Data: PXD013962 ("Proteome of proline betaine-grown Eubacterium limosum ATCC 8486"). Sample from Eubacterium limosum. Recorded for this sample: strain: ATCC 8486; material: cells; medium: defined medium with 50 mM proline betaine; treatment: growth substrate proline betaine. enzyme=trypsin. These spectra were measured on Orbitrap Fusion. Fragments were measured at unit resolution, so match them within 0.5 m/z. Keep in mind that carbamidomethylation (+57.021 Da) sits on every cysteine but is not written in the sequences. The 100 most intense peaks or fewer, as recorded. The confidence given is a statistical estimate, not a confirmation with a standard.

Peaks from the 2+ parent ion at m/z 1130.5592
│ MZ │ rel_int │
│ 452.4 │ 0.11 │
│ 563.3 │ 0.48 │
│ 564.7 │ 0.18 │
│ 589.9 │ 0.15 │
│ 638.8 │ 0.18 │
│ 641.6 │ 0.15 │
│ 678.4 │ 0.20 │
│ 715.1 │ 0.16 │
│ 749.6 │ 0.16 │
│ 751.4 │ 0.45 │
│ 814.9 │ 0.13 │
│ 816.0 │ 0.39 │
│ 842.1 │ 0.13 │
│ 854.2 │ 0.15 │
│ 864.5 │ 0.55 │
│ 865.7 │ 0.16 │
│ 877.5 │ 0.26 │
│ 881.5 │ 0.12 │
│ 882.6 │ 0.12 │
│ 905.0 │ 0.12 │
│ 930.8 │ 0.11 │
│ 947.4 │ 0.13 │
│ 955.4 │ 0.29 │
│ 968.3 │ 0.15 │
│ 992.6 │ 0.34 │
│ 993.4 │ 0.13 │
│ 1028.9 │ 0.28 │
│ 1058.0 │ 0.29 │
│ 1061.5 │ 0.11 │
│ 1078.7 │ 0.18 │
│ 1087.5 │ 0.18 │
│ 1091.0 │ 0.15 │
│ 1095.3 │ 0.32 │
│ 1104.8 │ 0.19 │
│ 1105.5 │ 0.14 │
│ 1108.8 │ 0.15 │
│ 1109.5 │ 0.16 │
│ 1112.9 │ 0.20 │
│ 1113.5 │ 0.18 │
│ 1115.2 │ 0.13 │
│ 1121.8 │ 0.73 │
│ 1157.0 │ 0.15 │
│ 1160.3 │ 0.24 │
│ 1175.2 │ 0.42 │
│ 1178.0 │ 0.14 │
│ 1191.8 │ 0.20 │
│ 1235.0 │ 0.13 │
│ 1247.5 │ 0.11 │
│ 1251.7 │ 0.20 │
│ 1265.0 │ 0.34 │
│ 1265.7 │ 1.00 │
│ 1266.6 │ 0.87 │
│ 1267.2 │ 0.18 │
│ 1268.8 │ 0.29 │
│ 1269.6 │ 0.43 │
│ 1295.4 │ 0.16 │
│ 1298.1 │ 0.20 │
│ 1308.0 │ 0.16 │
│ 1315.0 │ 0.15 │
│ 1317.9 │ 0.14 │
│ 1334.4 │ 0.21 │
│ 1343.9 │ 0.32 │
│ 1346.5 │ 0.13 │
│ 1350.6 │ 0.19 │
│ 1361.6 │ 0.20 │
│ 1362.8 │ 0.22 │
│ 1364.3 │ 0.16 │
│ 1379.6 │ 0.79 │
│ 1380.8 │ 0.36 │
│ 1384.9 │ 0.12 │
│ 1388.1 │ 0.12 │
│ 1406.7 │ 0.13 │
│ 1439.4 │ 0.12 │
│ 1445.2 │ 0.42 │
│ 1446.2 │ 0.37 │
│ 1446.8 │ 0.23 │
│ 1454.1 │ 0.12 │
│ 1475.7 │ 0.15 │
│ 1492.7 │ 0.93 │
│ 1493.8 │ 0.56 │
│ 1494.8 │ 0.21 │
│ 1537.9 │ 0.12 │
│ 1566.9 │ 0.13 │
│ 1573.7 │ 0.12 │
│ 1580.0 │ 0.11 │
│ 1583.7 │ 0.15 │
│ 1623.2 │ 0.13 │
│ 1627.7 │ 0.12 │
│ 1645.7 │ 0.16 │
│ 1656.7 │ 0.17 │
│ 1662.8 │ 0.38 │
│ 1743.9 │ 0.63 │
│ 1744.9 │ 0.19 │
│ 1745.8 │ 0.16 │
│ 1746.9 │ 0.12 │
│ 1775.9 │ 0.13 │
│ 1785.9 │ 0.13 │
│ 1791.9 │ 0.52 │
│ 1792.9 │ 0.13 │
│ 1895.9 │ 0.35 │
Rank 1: QNIIEGILNGSEDQADTLMAK (firm, 99%)
Calculated monoisotopic mass: 2259.1053 Da; Mass error: -0.6 ppm
Annotated peaks:
y5 563.3
y6 678.4
y8 877.5
y9 992.6
y12 1265.7
y13 1379.6
y14 1492.7
y16 1662.8
y17 1791.9
b8 881.5
b12 1268.8
y12-18 1247.5
y14-17 1475.7
b7-17 751.4
b8-17 864.5
b12-17 1251.7
p-18^2 1121.8
y9 iso1 993.4
y12 iso1 1266.6
y13 iso1 1380.8
y14 iso1 1493.8
y17 iso1 1792.9